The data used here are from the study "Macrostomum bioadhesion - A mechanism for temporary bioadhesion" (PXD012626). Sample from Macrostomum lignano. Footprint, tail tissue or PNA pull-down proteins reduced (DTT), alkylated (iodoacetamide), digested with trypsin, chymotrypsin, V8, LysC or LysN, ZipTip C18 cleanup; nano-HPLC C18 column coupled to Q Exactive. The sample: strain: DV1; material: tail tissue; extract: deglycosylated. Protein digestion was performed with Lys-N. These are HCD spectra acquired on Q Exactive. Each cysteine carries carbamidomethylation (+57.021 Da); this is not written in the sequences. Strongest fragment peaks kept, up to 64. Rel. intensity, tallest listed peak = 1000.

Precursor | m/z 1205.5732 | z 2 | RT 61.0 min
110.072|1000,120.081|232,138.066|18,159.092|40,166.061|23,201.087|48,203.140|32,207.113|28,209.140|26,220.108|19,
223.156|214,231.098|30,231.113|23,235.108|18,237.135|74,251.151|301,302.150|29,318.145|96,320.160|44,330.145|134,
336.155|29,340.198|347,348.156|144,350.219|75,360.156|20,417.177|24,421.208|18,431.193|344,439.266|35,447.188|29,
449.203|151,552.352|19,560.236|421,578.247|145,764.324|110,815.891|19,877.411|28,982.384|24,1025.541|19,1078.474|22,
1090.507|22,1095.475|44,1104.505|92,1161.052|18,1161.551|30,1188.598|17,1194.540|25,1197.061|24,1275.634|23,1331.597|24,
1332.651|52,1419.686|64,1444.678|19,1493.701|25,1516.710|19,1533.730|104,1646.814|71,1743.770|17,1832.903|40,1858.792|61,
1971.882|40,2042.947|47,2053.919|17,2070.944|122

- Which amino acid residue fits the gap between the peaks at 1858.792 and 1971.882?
  The separation is 113.090, consistent with leucine or isoleucine (L/I) at residue mass 113.084.

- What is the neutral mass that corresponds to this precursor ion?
  In daltons, 2409.132, from (m/z − 1.00728) × 2.

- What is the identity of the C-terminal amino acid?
  Alanine, symbol A.

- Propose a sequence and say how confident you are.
  [+42.0106]-ASFTEWLNSGSYSRDDLVHIA
Estimated probability: 99%

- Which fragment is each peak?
  110.072 -> Imm-H | 120.081 -> Imm-F | 159.092 -> Imm-W | 201.087 -> b2 | 203.140 -> y2 | 207.113 -> internal-SF-CO | 209.140 -> internal-VH-CO | 223.156 -> internal-HI-CO | 231.098 -> internal-TE | 235.108 -> internal-SF | 237.135 -> internal-VH | 251.151 -> internal-HI | 318.145 -> internal-SFT-H2O | 320.160 -> a3 | 330.145 -> b3-H2O | 336.155 -> internal-SFT | 340.198 -> y3 | 348.156 -> b3 | 350.219 -> internal-LVH | 417.177 -> internal-TEW | 421.208 -> a4 | 431.193 -> b4-H2O | 439.266 -> y4 | 449.203 -> b4 | 552.352 -> y5 | 560.236 -> b5-H2O | 578.247 -> b5 | 764.324 -> b6 | 877.411 -> b7 | 1025.541 -> y9 | 1104.505 -> b19^2 | 1161.052 -> b20^2 | 1161.551 -> b20^2 iso1 | 1188.598 -> y10 | 1197.061 -> prec-NH3^2 | 1275.634 -> y11 | 1332.651 -> y12 | 1419.686 -> y13 | 1516.710 -> y14-NH3 | 1533.730 -> y14 | 1646.814 -> y15 | 1743.770 -> b15 | 1832.903 -> y16 | 1858.792 -> b16 | 1971.882 -> b17 | 2042.947 -> a18 | 2053.919 -> b18-NH3 | 2070.944 -> b18

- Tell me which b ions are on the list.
  b2, b3, b4, b5, b6, b7, b15, b16, b17, b18, b19 and b20.

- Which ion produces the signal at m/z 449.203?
  That peak, m/z 449.203, is b4: the first 4 residues (ASFT), charge 1+.

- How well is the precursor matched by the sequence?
  The error is +3.4 ppm, given a calculated m/z of 1205.5691.

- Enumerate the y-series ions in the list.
  y2, y3, y4, y5, y9, y10, y11, y12, y13, y14, y15 and y16.